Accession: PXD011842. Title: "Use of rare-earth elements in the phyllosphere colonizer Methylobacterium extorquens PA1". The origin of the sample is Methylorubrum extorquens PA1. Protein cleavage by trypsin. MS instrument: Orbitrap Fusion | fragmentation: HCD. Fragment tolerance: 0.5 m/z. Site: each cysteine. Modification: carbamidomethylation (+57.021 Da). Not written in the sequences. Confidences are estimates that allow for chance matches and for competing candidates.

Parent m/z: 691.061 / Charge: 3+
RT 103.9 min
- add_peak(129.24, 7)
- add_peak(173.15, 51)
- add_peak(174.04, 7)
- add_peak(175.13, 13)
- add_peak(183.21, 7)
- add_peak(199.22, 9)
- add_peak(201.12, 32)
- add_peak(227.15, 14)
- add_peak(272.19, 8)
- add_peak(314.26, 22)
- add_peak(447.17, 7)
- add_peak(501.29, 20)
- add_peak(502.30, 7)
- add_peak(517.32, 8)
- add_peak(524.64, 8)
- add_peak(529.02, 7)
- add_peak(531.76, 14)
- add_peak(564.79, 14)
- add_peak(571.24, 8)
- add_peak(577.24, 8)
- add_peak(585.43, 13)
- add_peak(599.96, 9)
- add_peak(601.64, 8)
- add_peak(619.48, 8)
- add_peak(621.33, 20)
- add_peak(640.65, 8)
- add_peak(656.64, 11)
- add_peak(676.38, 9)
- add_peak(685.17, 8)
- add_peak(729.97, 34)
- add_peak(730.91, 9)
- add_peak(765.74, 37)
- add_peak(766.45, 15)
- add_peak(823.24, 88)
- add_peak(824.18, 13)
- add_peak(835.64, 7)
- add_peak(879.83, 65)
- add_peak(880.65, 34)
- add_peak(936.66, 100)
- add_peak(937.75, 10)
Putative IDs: {"SILLDAFALALGGRGDGGLVR": 0.99}
Calculated monoisotopic mass: 2070.1586 Da; Matched intensity: 58%; Bonds covered: 10 of 20; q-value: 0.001; From protein: DNA repair protein RecN (recN, A0AAX3W9F3); Protein positions: 36-56; Protein's organism: Methylorubrum extorquens
Ions assigned:
mz,ion
173.15,a2
175.13,y1
183.21,b2-H2O
201.12,b2
314.26,b3
501.29,y5
502.30,y5 13C
529.02,y11++
564.79,b11++ or y12++
585.43,a6
621.33,y13++
656.64,y14++
685.17,p-H2O+++
729.97,y15++
765.74,y16++
823.24,y17++
879.83,y18++